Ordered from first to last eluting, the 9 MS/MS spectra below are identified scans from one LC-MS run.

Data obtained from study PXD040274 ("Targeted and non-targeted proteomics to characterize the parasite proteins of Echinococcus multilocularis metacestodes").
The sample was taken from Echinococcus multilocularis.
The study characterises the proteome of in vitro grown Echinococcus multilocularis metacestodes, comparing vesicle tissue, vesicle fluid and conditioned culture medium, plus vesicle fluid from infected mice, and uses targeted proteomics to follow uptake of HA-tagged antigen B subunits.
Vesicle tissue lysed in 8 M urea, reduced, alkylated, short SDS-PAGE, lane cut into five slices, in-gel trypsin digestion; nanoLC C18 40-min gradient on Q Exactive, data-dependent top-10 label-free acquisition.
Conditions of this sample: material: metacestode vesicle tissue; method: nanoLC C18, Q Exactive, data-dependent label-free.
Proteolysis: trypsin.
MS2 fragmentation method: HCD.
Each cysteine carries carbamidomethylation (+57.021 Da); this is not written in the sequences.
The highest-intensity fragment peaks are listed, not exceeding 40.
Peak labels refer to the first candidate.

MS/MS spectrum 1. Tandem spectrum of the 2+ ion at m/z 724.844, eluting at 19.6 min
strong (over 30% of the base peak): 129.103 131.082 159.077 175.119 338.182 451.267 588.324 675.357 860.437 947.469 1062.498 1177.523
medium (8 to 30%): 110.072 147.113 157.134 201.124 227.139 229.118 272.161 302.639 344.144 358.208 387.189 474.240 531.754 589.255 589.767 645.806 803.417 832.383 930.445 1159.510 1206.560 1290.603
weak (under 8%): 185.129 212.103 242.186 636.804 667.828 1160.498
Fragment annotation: 110.07 [imm. H] | 131.08 [a(2)] | 157.13 [internal-AL-CO] | 159.08 [b(2)] | 175.12 [y(1)] | 185.13 [internal-AL] | 201.12 [internal-LD-CO] | 229.12 [internal-LD] | 272.16 [b(3)] | 338.18 [y(2)] | 344.14 [internal-LDD] | 387.19 [b(4)] | 451.27 [y(3)] | 474.24 [y(8)^2] | 531.75 [y(9)^2] | 588.32 [y(4)] | 636.80 [y(11)-H2O^2] | 645.81 [y(11)^2] | 675.36 [y(5)] | 803.42 [y(6)] | 860.44 [y(7)] | 930.45 [y(8)-NH3] | 947.47 [y(8)] | 1062.50 [y(9)] | 1159.51 [y(10)-H2O] | 1160.50 [y(10)-NH3] | 1177.52 [y(10)] | 1290.60 [y(11)]
Assignment: SALDDSGQSHLYR
Probability: 99%
Other candidates: n/a

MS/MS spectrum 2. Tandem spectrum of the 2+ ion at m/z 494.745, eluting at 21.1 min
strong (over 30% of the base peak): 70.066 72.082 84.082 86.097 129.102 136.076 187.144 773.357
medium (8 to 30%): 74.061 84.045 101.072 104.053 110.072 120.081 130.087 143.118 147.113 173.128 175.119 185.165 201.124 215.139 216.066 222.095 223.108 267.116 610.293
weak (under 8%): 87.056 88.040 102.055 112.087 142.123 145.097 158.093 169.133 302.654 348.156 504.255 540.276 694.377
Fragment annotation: 70.07 [imm. P] | 72.08 [imm. V] | 74.06 [imm. T] | 84.08 [imm. K-NH3] | 104.05 [imm. M] | 129.10 [y(1)-H2O] | 130.09 [y(1)-NH3] | 136.08 [imm. Y] | 147.11 [y(1)] | 267.12 [a(2)] | 348.16 [internal-YPS] | 694.38 [y(6)]
Assignment: MYPSYVTK
Probability: 90%
Other candidates: n/a

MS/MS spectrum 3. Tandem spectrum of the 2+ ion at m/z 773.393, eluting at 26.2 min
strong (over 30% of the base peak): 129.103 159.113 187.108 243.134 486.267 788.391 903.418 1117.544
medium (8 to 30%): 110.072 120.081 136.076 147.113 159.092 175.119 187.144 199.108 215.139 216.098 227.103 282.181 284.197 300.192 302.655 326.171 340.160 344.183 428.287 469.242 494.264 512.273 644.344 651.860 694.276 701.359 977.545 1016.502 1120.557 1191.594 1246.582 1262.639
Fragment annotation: 129.10 [y(1)-H2O] | 147.11 [y(1)] | 159.11 [a(2)] | 187.11 [b(2)] | 187.14 [internal-TL-CO] | 199.11 [internal-TP] | 215.14 [internal-TL] | 216.10 [internal-GGT] | 243.13 [internal-LE] | 282.18 [b(3)-H2O] | 300.19 [b(3)] | 326.17 [internal-LET-H2O] | 340.16 [internal-PNQ] | 344.18 [internal-LET] | 469.24 [y(4)-NH3] | 486.27 [y(4)] | 512.27 [b(5)-H2O] | 701.36 [y(7)] | 788.39 [y(8)] | 903.42 [y(9)] | 1016.50 [y(10)] | 1117.54 [y(11)] | 1246.58 [y(12)]
Assignment: SVLETLDSGGTPNQK
Probability: 99%
Other candidates: n/a

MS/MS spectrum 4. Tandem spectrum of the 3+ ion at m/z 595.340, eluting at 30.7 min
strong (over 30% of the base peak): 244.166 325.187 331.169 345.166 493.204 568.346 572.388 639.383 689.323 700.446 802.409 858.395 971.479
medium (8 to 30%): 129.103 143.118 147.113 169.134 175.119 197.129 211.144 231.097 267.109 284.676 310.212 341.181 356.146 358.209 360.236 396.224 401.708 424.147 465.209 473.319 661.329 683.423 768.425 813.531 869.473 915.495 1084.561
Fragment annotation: 143.12 [a(2)] | 175.12 [y(1)] | 360.24 [y(3)] | 473.32 [y(4)] | 572.39 [y(5)] | 683.42 [y(6)-NH3] | 700.45 [y(6)] | 813.53 [y(7)] | 858.40 [b(8)] | 971.48 [b(9)] | 1084.56 [b(10)]
Assignment: GLGTREEDIIQVIGKR
Probability: 90%
Other candidates: n/a

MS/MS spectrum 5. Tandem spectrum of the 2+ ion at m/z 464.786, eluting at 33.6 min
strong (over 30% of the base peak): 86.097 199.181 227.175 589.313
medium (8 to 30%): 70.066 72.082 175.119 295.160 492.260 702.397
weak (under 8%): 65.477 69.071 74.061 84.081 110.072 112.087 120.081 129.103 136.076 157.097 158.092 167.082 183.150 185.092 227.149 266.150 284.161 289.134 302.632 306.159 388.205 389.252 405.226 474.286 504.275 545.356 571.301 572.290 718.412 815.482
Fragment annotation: 70.07 [imm. P] | 72.08 [imm. V] | 86.10 [imm. L/I] | 112.09 [imm. R-NH3] | 157.10 [internal-PS-CO] | 158.09 [y(1)-NH3] | 167.08 [internal-PS-H2O] | 175.12 [y(1)] | 185.09 [internal-PS] | 199.18 [a(2)] | 227.18 [b(2)] | 266.15 [internal-PSV-H2O] | 284.16 [internal-PSV] | 289.13 [y(2)-NH3] | 295.16 [y(5)^2] | 306.16 [y(2)] | 388.21 [y(3)-NH3] | 405.23 [y(3)] | 492.26 [y(4)] | 571.30 [y(5)-H2O] | 572.29 [y(5)-NH3] | 589.31 [y(5)] | 702.40 [y(6)] | 815.48 [y(7)]
Assignment: LLIPSVMR
Probability: 99%
Other candidates: n/a
Likely co-fragmented peptide: RLFGVTTLDITR/3 at m/z 464.61, with 389.25 [y(3)] | 474.29 [b(4)] | 504.28 [y(4)] | 718.41 [y(6)]

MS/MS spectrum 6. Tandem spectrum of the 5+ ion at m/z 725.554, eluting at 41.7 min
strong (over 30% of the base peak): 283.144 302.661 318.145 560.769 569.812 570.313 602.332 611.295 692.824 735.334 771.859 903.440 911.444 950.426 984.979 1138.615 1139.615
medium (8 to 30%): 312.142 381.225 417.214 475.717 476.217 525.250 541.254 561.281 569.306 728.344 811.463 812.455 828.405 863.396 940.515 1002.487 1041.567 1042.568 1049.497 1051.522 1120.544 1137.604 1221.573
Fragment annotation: 318.15 [internal-GPY] | 381.23 [y(3)] | 417.21 [internal-GPYV] | 475.72 [y(8)^2] | 476.22 [y(8)^2 13C] | 525.25 [y(9)^2] | 541.25 [y(4)] | 560.77 [y(10)^2] | 602.33 [b(6)] | 611.30 [y(11)^2] | 692.82 [y(12)^2] | 728.34 [y(13)^2] | 735.33 [y(6)] | 771.86 [y(14)^2] | 828.41 [y(15)^2] | 863.40 [y(7)] | 903.44 [b(8)] | 911.44 [b(16)^2] | 950.43 [y(8)] | 984.98 [b(17)^2] | 1049.50 [y(9)] | 1120.54 [y(10)] | 1221.57 [y(11)]
Assignment: GKGPYVWDVEGNKYLDFLSAYTAVSQGHCHPK
Probability: 99%
Other candidates: n/a

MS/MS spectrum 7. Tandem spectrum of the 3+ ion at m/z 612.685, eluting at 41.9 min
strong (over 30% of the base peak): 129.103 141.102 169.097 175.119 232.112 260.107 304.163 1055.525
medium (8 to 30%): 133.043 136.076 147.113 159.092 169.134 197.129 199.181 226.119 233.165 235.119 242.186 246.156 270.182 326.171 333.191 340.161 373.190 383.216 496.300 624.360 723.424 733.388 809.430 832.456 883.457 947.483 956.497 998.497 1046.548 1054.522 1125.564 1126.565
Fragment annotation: 129.10 [y(1)-H2O] | 147.11 [y(1)] | 159.09 [imm. W] | 169.13 [b(3)-H2O^2] | 242.19 [b(2)] | 270.18 [b(5)^2] | 333.19 [y(2)] | 809.43 [y(6)] | 956.50 [y(7)]
Assignment: LKLSPVELFPHLEWK
Probability: 90%
Other candidates: n/a
Likely co-fragmented peptide: CVLLFGVVDVSVKDER/3 at m/z 612.33, with 175.12 [y(1)] | 260.11 [b(2)] | 304.16 [y(2)] | 373.19 [b(3)] | 733.39 [y(6)] | 832.46 [y(7)] | 947.48 [y(8)] | 1046.55 [y(9)]

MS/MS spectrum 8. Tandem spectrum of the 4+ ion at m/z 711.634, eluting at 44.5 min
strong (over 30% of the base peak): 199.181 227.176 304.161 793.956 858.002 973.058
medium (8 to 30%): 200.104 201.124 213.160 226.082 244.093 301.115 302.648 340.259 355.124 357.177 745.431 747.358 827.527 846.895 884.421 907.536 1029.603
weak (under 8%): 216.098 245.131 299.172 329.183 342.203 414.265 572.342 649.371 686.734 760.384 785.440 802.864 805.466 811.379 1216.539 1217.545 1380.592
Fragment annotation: 199.18 [internal-II-CO] | 213.16 [internal-VI] | 216.10 [internal-NE-CO] | 226.08 [internal-NE-H2O] | 227.18 [internal-II] | 244.09 [internal-NE] | 245.13 [internal-IM] | 299.17 [internal-IAN] | 301.12 [b(3)] | 342.20 [internal-DII] | 357.18 [internal-GADI] | 414.27 [y(7)^2] | 572.34 [y(15)^3] | 686.73 [y(18)^3] | 745.43 [y(13)^2] | 785.44 [y(14)-NH3^2] | 793.96 [y(14)^2] | 805.47 [y(22)^3] | 827.53 [y(7)] | 858.00 [y(15)^2] | 907.54 [y(16)^2] | 973.06 [y(17)^2] | 1029.60 [y(18)^2]
Assignment: DANEGADIIMVKPGITYLDVIANVRR
Probability: 90%
Other candidates: n/a

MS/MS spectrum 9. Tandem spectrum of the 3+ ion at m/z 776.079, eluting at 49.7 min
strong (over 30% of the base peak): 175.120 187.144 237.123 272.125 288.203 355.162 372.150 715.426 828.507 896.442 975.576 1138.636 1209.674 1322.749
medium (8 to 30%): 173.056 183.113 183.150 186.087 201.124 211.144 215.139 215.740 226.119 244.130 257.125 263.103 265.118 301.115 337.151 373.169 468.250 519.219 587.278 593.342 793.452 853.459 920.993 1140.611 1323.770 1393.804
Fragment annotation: 173.06 [b(2)] | 175.12 [y(1)] | 183.11 [internal-VT-H2O] | 186.09 [internal-AN] | 187.14 [internal-TL-CO] | 201.12 [internal-VT] | 215.14 [internal-TL] | 244.13 [a(3)] | 257.13 [internal-ANA] | 263.10 [internal-FD] | 272.13 [b(3)] | 288.20 [y(2)] | 301.12 [internal-DAN] | 355.16 [b(4)-H2O] | 372.15 [internal-DANA] | 373.17 [b(4)] | 468.25 [b(5)-H2O] | 715.43 [y(6)] | 828.51 [y(7)] | 920.99 [y(16)^2] | 975.58 [y(8)] | 1138.64 [y(9)] | 1209.67 [y(10)] | 1322.75 [y(11)] | 1393.80 [y(12)]
Assignment: DGVTLFDANAIAYFLGNKQLR
Probability: 99%
Other candidates: n/a